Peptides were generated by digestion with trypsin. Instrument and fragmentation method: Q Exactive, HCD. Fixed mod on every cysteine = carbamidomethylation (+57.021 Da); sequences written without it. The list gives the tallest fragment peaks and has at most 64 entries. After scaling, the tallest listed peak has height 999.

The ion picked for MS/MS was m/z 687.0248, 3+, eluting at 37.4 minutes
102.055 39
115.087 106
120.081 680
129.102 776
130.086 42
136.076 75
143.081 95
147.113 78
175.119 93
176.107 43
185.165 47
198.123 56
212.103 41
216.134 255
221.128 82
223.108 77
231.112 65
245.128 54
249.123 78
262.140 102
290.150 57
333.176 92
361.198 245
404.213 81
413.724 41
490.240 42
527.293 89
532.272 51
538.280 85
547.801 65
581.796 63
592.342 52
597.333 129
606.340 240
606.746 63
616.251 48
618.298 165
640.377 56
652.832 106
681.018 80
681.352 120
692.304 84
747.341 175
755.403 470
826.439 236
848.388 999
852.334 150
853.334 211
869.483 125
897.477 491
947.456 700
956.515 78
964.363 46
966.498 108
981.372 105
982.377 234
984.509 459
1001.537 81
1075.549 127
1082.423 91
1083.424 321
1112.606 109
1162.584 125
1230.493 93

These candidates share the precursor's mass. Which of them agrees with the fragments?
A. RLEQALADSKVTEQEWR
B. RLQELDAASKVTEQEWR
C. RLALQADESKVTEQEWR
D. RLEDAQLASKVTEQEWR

The answer is RLQELDAASKVTEQEWR, option B.

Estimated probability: 0.99
Fragment annotation: 102.055: E immonium | 115.087: int. AA-CO | 143.081: int. AA | 175.119: y1 | 198.123: int. SK-H2O | 216.134: int. SK | 361.198: y2 | 413.724: b7^2 | 490.240: y3 | 527.293: b4 | 538.280: y8^2 | 547.801: b10-H2O^2 | 581.796: y9^2 | 597.333: b11-H2O^2 | 606.340: b11^2 | 618.298: y4 | 640.377: b5 | 652.832: y11^2 | 681.018: parent-H2O^3 | 681.352: parent-NH3^3 | 747.341: y5 | 755.403: b6 | 826.439: b7 | 848.388: y6 | 869.483: a8 | 897.477: b8 | 947.456: y7 | 956.515: a9 | 966.498: b9-H2O | 984.509: b9 | 1075.549: y8 | 1112.606: b10 | 1162.584: y9